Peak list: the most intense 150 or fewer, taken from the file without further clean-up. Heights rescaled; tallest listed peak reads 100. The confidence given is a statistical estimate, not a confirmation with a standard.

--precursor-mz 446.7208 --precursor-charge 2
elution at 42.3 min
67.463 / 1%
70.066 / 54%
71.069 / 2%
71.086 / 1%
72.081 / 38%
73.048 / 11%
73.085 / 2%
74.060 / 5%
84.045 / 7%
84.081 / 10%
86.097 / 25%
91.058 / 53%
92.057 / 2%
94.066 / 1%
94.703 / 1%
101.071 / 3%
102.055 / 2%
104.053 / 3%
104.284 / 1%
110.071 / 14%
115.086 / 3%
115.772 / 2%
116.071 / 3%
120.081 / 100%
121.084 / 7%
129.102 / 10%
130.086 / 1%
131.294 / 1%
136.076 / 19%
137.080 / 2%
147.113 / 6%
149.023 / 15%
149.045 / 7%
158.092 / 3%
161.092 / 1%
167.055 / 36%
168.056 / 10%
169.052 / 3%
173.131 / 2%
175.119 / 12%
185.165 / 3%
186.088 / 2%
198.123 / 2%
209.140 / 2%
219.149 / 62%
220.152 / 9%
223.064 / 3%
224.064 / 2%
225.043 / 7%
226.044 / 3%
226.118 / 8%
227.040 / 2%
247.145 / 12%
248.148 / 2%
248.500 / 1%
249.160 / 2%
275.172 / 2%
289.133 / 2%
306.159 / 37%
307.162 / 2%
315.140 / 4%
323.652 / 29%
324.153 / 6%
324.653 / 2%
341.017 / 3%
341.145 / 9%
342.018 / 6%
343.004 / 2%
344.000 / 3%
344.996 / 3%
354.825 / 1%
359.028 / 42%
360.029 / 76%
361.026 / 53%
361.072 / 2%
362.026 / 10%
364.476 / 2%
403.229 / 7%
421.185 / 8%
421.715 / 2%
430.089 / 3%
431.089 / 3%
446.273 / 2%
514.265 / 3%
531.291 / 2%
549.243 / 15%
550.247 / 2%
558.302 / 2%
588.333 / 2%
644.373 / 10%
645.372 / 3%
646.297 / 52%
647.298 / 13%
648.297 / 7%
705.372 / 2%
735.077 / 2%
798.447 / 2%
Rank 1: FVPQDMR
Est. probability: 0.98
Could also be: nothing close
Mods: none
Elemental formula: C39H61N11O11S
Monoisotopic mass: 891.4273 Da
Error: -0.3 ppm
Protein: Dedicator of cytokinesis protein 4 (DOCK4, Q8N1I0)
Observed mass: 891.427 Da
Order not shown by the fragments: F1-V2
Identified fragments: 70.066 immonium P; 71.069 immonium P isotope; 72.081 immonium V; 73.085 immonium V isotope; 84.045 immonium Q-NH3; 101.071 immonium Q; 104.053 immonium M; 120.081 immonium F; 121.084 immonium F isotope; 158.092 y1-NH3+; 175.119 y1+; 198.123 int. PQ-CO; 219.149 a2+; 220.152 a2+ isotope; 226.118 int. PQ; 247.145 b2+; 248.148 b2+ isotope; 289.133 y2-NH3+; 306.159 y2+; 307.162 y2+ isotope; 315.140 y5-NH3++; 323.652 y5++; 324.153 y5++ isotope; 324.653 y5++ 2nd isotope; 341.145 int. PQD; 421.185 y3+; 549.243 y4+; 550.247 y4+ isotope; 646.297 y5+; 647.298 y5+ isotope; 648.297 y5+ 2nd isotope

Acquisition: The sample was obtained from Homo sapiens. The sample: material: cells; genotype: EGFR T1041A; extract: EGFR immunoprecipitate; method: AP-MS, Q Exactive. The protein sample was treated with trypsin for digestion. Note that fragmentation was by HCD.